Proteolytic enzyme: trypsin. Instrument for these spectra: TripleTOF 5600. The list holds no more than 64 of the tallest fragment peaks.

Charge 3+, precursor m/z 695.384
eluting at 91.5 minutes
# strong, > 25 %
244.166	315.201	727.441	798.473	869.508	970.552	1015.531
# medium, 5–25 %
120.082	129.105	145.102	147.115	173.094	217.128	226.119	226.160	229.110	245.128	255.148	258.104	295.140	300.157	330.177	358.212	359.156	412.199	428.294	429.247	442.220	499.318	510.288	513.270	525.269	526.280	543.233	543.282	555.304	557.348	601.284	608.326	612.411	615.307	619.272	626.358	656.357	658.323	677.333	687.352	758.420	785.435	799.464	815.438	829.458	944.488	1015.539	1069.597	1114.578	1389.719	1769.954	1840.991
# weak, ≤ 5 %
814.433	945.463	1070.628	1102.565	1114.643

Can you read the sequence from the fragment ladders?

Given a precursor m/z of 695.384 and a charge of 3+, the neutral mass equals 2083.130 Da.

y series, C-terminal residue first, counted from water plus a proton (19.018):
y1 147.115: +128.097 = K
y2 244.166: +97.051 = P
y3 315.201: +71.035 = A
y4 428.294: +113.093 = L/I
y5 499.318: +71.024 = A
y6 612.411: +113.093 = L/I
y7 727.441: +115.030 = D
y8 798.473: +71.032 = A
y9 869.508: +71.035 = A
y10 970.552: +101.044 = T
The last y ion falls 1113.59 short of MH+, which corresponds to a gap of unknown composition

The b series is read from the N-terminus and starts from a proton (1.007):
b? 330.177: +329.170 = a gap of unknown composition
b? 758.420: +428.243 = a gap of unknown composition
b? 815.438: +57.018 = G
b? 944.488: +129.050 = E
b? 1015.531: +71.043 = A
b? 1769.954: +754.423 = a gap of unknown composition
b? 1840.991: +71.037 = A
Last b ion to MH+ minus water: 225.14 = perhaps K + P (order unknown)

b 1015.531 plus y 970.552 differs from the neutral mass plus two protons by 99.06 = V

Sequence with mass gaps: <329.170><428.243>GEAVTAADLALAPK. Read L as L or I.

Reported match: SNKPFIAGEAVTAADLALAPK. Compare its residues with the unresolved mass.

329.170: SNK, 329.170 by calculation
428.243: PFIA, 428.242 by calculation
The peptide's calculated mass is 2083.131 Da.

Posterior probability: 99%
Peaks accounted for: 120.082 [immonium F], 147.115 [y1], 173.094 [int TA], 244.166 [y2], 245.128 [int PF], 300.157 [int EAV], 315.201 [y3], 330.177 [b3], 358.212 [int PFI], 359.156 [int TAAD], 428.294 [y4], 429.247 [int PFIA], 499.318 [y5], 608.326 [b12++], 612.411 [y6], 626.358 [y13-H2O++], 727.441 [y7], 758.420 [b7], 798.473 [y8], 815.438 [b8], 829.458 [y17++], 869.508 [y9], 944.488 [b9], 970.552 [y10], 1015.531 [b10], 1114.578 [b11], 1769.954 [b18], 1840.991 [b19]